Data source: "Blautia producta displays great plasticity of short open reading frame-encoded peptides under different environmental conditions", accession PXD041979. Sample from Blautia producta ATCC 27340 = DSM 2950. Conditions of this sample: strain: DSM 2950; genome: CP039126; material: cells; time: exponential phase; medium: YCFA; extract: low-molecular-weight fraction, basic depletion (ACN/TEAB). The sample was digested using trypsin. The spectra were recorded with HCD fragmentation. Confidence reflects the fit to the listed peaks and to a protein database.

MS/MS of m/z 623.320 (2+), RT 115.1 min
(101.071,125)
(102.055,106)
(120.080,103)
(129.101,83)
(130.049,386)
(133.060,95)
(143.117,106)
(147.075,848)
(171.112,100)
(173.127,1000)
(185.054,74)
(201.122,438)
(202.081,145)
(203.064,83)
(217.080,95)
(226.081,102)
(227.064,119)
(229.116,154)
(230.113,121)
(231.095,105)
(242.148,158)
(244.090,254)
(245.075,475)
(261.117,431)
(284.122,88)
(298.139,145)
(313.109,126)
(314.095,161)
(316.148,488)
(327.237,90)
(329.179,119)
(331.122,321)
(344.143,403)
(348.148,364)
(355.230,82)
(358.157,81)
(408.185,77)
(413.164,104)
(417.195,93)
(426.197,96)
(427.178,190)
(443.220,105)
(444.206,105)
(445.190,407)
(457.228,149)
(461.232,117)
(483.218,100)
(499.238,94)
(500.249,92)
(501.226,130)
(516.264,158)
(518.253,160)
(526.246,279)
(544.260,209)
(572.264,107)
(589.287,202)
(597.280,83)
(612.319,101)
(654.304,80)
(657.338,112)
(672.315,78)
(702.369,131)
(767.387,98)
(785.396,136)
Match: SLDEVLAGLSNQ, 0.99
PTMs: none
Bond coverage: 10 of 11
Source protein: Flagellar export protein FliJ (GXM18_07570, A0ABX6J9J6)
Protein positions: 62-73
Species: Blautia producta
Precursor neutral mass: 1244.625 Da
Order not fixed by the main ion series: S1-L2
Fragment assignments:
  147.075 y1
  261.117 y2
  348.148 y3
  461.232 y4
  518.253 y5
  589.287 y6
  702.369 y7
  201.122 b2
  316.148 b3
  445.190 b4
  544.260 b5
  657.338 b6
  785.396 b8
  130.049 y1-NH3
  244.090 y2-NH3
  331.122 y3-NH3
  443.220 y4-H2O
  444.206 y4-NH3
  501.226 y5-NH3
  572.264 y6-NH3
  298.139 b3-H2O
  427.178 b4-H2O
  526.246 b5-H2O
  767.387 b8-H2O
  173.127 a2
  417.195 a4
  516.264 a5
  143.117 int. GL-CO
  171.112 int. GL
  202.081 int. SN
  217.080 int. DE-CO
  227.064 int. DE-H2O
  229.116 int. LD
  242.148 int. LAG
  245.075 int. DE
  329.179 int. AGLS
  344.143 int. DEV
  355.230 int. LAGL
  358.157 int. LDE
  457.228 int. LDEV
  101.071 Q immonium
  102.055 E immonium